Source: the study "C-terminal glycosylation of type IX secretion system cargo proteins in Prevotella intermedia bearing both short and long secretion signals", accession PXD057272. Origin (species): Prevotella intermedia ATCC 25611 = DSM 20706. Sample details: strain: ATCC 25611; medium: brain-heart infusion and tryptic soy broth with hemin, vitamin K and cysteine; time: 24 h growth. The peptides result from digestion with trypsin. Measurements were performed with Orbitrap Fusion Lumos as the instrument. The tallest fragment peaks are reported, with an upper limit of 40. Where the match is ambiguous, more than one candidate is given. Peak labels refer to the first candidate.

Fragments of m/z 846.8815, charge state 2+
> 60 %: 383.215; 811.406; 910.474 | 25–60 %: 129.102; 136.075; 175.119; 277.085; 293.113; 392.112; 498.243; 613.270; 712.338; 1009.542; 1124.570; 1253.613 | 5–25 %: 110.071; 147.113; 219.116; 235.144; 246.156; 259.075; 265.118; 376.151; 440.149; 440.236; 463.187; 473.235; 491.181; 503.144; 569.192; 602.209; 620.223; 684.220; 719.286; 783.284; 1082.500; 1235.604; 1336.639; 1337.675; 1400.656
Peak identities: 175.119 -> y1+ +R; 246.156 -> y2+ +A; 383.215 -> y3+ +H; 498.243 -> y4+ +D; 613.270 -> y5+ +D; 712.338 -> y6+ +V; 811.406 -> y7+ +V; 910.474 -> y8+ +V; 1009.542 -> y9+ +V; 1124.570 -> y10+ +D; 1253.613 -> y11+ +E; 1400.656 -> y12+ +M(+15.99); 293.113 -> b2+ +YE; 440.149 -> b3+ +M(+15.99); 569.192 -> b4+ +E; 684.220 -> b5+ +D; 783.284 -> b6+ +V; 1235.604 -> y11-H2O+; 376.151 -> b3-CH4SO+; 620.223 -> b5-CH4SO+; 719.286 -> b6-CH4SO+; 265.118 -> a2+; 259.075 -> internal EM(+15.99)-H2O; 277.085 -> internal EM(+15.99); 392.112 -> internal M(+15.99)ED; 491.181 -> internal M(+15.99)EDV; 110.071 -> imm(H); 136.075 -> imm(Y)
Call: YEM(+15.99)EDVVVVDDHAR - confident
Mods: oxidation on M3; Formula: C71H109N19O27S; Theoretical neutral mass: 1691.7461 Da; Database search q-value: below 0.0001; From protein: succinate dehydrogenase (sdhA, A0A0S3UKA6); Species: Prevotella intermedia; Neutral mass: 1691.748 Da; Order not fixed by the main ion series: Y1-E2